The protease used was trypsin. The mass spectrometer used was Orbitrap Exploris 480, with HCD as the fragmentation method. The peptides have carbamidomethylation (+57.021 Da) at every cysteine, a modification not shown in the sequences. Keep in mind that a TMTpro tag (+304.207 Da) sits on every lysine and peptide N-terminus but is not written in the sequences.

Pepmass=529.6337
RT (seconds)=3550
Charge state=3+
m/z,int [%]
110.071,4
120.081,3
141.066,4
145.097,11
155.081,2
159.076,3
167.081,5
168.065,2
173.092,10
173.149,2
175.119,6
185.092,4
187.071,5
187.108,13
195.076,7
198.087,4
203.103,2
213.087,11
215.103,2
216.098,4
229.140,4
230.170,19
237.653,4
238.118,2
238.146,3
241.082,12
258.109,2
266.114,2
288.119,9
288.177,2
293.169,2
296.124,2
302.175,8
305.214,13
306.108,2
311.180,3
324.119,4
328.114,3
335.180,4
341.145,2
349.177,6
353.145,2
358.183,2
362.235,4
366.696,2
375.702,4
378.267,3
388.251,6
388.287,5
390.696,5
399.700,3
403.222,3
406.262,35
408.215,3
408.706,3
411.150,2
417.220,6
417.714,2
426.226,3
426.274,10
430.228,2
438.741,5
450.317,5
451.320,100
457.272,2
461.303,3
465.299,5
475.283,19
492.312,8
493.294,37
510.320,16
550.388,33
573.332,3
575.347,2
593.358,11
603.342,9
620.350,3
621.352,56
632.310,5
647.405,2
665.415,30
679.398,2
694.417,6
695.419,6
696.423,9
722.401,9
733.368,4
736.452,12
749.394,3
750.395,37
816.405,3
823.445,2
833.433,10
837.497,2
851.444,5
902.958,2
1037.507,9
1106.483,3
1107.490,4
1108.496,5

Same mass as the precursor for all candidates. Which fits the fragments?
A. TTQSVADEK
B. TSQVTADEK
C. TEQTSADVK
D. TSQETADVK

Selected: D, TSQETADVK. b and y ions with a match: 3 for A, 4 for B, 7 for C and 11 for D.

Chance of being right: 0.99
Fragment assignments:
ion	m/z
y1+	451.320
y2+	550.388
y3+	665.415
y4+	736.452
y5+	837.497
b1+	406.262
b2+	493.294
b3+	621.352
b4+	750.395
b5+	851.444
b7+	1037.507
y3-H2O+	647.405
b2-H2O+	475.283
b3-H2O+	603.342
b4-NH3+	733.368
b5-H2O+	833.433
a1+	378.267
a2+	465.299
a3+	593.358
a4+	722.401
a5+	823.445
int. TA-CO	145.097
int. TA-H2O	155.081
int. AD-CO	159.076
int. TA	173.092
int. AD	187.071
int. DV-CO	187.108
int. SQ-H2O	198.087
int. DV	215.103
int. SQ	216.098
int. QE	258.109
int. TAD	288.119
intact tag	305.214